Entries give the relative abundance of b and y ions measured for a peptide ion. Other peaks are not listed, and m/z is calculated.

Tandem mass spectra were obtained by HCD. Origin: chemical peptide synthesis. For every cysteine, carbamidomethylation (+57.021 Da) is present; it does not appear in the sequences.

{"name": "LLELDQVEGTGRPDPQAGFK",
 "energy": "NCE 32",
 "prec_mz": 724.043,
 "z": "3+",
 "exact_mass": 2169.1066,
 "ions": [[147.113, 141, "y(1)"], [227.175, 793, "b(2)"], [294.181, 41, "y(2)"], [351.203, 193, "y(3)"], [356.218, 365, "b(3)"], [422.240, 162, "y(4)"], [615.815, 216, "y(12)^2"], [647.351, 1000, "y(6)"], [680.336, 342, "y(13)^2"], [729.870, 245, "y(14)^2"], [793.900, 305, "y(15)^2"], [851.413, 695, "y(16)^2"], [859.431, 105, "y(8)"], [907.955, 470, "y(17)^2"], [972.477, 774, "y(18)^2"], [1029.019, 140, "y(19)^2"], [1072.553, 27, "y(10)"], [1230.623, 95, "y(12)"], [1359.665, 97, "y(13)"]]}

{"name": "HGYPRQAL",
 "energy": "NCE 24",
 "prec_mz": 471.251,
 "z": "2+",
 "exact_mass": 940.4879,
 "ions": [[132.102, 22, "y(1)"], [195.088, 385, "b(2)"], [203.139, 23, "y(2)"], [306.156, 9, "b(5)^2"], [331.198, 14, "y(3)"], [358.151, 364, "b(3)"], [370.185, 40, "b(6)^2"], [405.704, 182, "b(7)^2"], [487.299, 18, "y(4)"], [584.352, 589, "y(5)"], [611.305, 28, "b(5)"], [747.415, 374, "y(6)"], [804.436, 1000, "y(7)"], [810.401, 18, "b(7)"]]}

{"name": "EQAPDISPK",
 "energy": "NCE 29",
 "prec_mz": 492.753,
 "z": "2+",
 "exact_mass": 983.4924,
 "ions": [[147.113, 35, "y(1)"], [244.166, 207, "y(2)"], [258.108, 156, "b(2)"], [280.158, 6, "y(5)^2"], [328.684, 755, "y(6)^2"], [329.146, 41, "b(3)"], [331.198, 309, "y(3)"], [364.203, 134, "y(7)^2"], [428.232, 5, "y(8)^2"], [444.282, 182, "y(4)"], [559.309, 143, "y(5)"], [654.309, 1, "b(6)"], [656.361, 1000, "y(6)"], [727.398, 522, "y(7)"], [741.341, 2, "b(7)"], [855.457, 7, "y(8)"]]}